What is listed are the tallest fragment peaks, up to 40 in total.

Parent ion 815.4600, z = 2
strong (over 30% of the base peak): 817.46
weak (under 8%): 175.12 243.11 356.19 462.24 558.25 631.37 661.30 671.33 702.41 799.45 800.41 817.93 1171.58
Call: no peptide assigned
Neutral mass: 1628.905 Da

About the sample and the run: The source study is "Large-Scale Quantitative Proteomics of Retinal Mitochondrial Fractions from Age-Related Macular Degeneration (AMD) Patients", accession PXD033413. Species sampled: Homo sapiens. Sample details: material: retinal pigment epithelium, organelle-enriched fraction; clinical group: early AMD (Minnesota Grading System stage 2). The protease used was trypsin. The mass spectrometer used for acquisition was Orbitrap Fusion Lumos.